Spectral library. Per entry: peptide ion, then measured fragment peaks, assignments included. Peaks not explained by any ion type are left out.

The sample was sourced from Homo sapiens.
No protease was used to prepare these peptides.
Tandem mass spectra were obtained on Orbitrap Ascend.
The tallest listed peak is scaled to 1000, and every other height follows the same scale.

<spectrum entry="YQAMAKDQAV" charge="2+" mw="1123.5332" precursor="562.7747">
<Mz>833.420 136.076 292.129 631.342 762.383 363.166 944.452 275.103 943.468 560.305 200.139 1007.463 189.124 816.400 443.227 315.130 815.408 118.086 808.364</Mz>
<h>1000 864 473 246 239 237 163 148 116 105 61 60 51 47 45 45 42 39 37</h>
<ion>"y8" "immonium Y" "b2" "y6" "y7" "b3" "y9-17" "b2-17" "y9-18" "y5" "AK internal" "b9" "y2" "y8-17" "AKDQ internal" "DQA internal" "y8-18" "y1" "b7"</ion>
</spectrum>
ID confidence: high, 99%

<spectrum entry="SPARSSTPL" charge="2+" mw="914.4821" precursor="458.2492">
<Mz>687.342 229.155 659.348 669.332 185.092 731.406 828.456 157.097 586.295 766.382 600.308 412.231 558.300 499.262</Mz>
<h>1000 815 367 302 93 88 72 67 53 49 38 35 31 23</h>
<ion>"b7" "y2" "a7" "b7-18" "b2" "y7" "y8" "a2" "b6" "b8-18" "PARSST internal" "b4" "a6" "b5"</ion>
</spectrum>
ID confidence: high, 99%